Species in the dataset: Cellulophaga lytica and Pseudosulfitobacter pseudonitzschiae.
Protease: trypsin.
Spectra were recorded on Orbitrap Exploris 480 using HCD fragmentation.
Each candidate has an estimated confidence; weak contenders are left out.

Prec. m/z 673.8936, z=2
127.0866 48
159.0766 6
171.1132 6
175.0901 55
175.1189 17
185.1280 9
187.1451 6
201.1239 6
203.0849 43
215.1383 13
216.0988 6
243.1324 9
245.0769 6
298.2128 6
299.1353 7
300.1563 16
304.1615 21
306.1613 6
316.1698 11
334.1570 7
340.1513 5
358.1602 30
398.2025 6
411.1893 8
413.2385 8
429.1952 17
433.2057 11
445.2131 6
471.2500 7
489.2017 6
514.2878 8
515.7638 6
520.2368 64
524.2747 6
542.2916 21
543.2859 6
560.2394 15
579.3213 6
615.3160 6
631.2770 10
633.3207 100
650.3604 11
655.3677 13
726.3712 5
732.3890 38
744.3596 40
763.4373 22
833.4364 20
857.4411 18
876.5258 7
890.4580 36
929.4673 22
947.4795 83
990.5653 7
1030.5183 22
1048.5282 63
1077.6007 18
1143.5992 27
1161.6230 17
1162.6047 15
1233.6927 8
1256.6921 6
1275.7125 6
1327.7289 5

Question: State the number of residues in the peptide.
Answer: 13 residues long.

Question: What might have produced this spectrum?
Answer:
  IGVSNLLASMLTK, 99%

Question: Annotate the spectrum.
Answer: y6-NH3 = 633.3207, y7 = 763.4373, y10 = 1077.6007, y6 = 650.3604, y12 = 1233.6927, y8 = 876.5258, y9 = 990.5653, b5 = 471.2500, y5 = 579.3213, b2 = 171.1132
Another precursor seems to contribute: AMLEDIAILTGGTVISEER (3+), giving y1 = 175.1189, b2 = 203.0849, y2 = 304.1615, b3 = 316.1698, y3 = 433.2057, b4 = 445.2131, y4 = 520.2368, b5 = 560.2394, y6 = 732.3890, b7 = 744.3596, y7 = 833.4364, b8 = 857.4411, y8 = 890.4580, y9 = 947.4795, y10 = 1048.5282